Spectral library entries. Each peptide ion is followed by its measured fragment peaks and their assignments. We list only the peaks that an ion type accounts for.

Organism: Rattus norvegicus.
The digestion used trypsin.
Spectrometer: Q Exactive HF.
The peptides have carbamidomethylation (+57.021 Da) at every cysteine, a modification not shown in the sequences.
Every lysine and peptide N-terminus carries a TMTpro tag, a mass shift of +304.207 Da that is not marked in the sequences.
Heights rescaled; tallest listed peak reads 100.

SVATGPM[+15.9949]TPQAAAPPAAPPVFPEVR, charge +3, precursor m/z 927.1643
141.10/2.1 int. AP-CO
169.10/3.0 int. AP
175.12/2.1 y1
195.11/2.0 int. PP
226.12/8.3 int. PQ
240.13/2.8 int. AAP
266.15/4.5 int. APP
274.19/5.1 y2
297.16/8.5 int. PQA
337.19/10.7 int. AAPP
368.19/5.4 int. PQAA
392.25/2.0 b1
439.23/2.1 int. PQAAA
491.31/4.4 b2
500.28/3.4 y4
562.35/10.5 b3
647.35/3.3 y5
663.40/10.9 b4
667.35/1.7 int. PPVFPE
702.41/4.3 b5-H2O
720.42/17.4 b5
817.47/3.0 b6
843.47/9.7 y7
900.51/3.5 b7-CH4SO
923.50/3.4 y8-NH3
940.52/46.1 y8
946.50/4.8 b7-H2O
964.51/10.8 b7
1001.56/7.7 b8-CH4SO
1011.56/6.2 y9
1021.53/2.6 y20-H2O++
1037.56/4.5 a8
1047.55/6.1 b8-H2O
1065.56/28.7 b8
1082.60/5.9 y10
1144.60/2.3 b9-H2O
1179.65/18.1 y11
1259.69/3.4 y12-NH3
1272.66/5.6 b10-H2O
1276.70/100.0 y12
1290.67/2.9 b10
1297.71/2.6 b11-CH4SO
1343.69/5.2 b11-H2O
1347.74/9.1 y13
1361.70/12.1 b11
1368.74/1.8 b12-CH4SO
1414.73/2.3 b12-H2O
1418.78/5.1 y14
1432.74/4.0 b12
1439.78/2.1 b13-CH4SO
1489.82/2.0 y15
1503.78/4.7 b13
1714.93/1.7 y17
Est. probability: 0.99